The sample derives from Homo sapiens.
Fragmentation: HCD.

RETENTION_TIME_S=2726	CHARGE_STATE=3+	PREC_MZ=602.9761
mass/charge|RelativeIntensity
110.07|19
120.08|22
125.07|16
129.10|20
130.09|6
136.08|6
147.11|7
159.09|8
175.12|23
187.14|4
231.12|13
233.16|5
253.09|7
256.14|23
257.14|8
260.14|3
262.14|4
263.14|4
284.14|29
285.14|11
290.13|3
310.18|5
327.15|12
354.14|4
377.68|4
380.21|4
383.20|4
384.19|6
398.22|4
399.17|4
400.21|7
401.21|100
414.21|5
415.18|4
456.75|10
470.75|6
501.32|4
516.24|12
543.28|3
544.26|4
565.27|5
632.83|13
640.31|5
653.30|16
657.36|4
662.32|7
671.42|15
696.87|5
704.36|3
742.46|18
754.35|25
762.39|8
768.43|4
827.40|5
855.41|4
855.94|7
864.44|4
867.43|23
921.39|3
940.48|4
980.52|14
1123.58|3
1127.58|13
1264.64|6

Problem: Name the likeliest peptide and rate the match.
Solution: PWMKHFILTHDPER
Conf.: 99%
Close rivals: none

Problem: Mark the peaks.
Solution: 401.21 = y3; 284.14 = b2; 754.35 = y6; 256.14 = a2; 175.12 = y1; 867.43 = y7; 120.08 = Imm-F; 110.07 = Imm-H; 653.30 = y5; 980.52 = y8; 632.83 = y10^2; 1127.58 = y9; 516.24 = y4; 327.15 = y5^2; 285.14 = int. HF; 159.09 = Imm-W; 762.39 = y12^2; 662.32 = b5-H2O; 253.09 = int. HD; 470.75 = b7^2; 384.19 = y3-NH3; 1264.64 = y10; 696.87 = y11^2; 414.21 = b6^2; 827.40 = b6; 377.68 = y6^2; 940.48 = b7; 354.14 = int. THD; 398.22 = int. HFI; 383.20 = y3-H2O; 415.18 = b3; 263.14 = b4-H2O^2; 543.28 = b4; 260.14 = int. MK

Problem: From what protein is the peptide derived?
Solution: D-amino-acid oxidase (DAO, P14920), residues 208 to 221.